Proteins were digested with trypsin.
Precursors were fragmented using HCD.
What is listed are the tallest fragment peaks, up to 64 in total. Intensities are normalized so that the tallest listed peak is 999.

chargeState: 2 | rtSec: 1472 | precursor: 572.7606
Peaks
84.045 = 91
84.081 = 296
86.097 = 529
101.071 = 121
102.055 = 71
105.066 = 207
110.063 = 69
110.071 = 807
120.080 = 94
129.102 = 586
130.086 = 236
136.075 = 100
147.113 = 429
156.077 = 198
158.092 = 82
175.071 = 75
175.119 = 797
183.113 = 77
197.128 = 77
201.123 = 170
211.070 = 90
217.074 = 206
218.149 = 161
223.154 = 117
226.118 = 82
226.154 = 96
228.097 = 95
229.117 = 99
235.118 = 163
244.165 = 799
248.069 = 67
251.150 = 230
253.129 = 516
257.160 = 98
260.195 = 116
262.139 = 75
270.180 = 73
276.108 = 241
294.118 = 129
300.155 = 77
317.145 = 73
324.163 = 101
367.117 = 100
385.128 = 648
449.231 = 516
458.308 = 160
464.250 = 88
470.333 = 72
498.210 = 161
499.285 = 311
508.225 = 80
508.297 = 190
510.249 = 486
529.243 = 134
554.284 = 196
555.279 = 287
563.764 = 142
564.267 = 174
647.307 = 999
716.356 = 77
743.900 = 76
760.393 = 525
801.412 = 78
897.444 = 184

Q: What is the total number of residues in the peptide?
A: Residues: 9.

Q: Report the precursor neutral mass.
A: With 1.00728 as the proton mass, (m/z − 1.00728) × 2 = 1143.507 Da.

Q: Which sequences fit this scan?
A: SC[+57.0215]HLHGFMR - 0.99

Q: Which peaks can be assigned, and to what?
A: 86.097 is immonium L/I; 110.071 is immonium H; 120.080 is immonium F; 158.092 is y1-NH3; 175.119 is y1; 223.154 is internal HL-CO; 248.069 is b2; 251.150 is internal HL; 367.117 is b3-H2O; 385.128 is b3; 449.231 is y7++; 498.210 is b4; 510.249 is y4; 529.243 is y8++; 647.307 is y5; 760.393 is y6; 897.444 is y7

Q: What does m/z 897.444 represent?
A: That peak, m/z 897.444, is y7: the last 7 residues (HLHGFMR), charge 1+.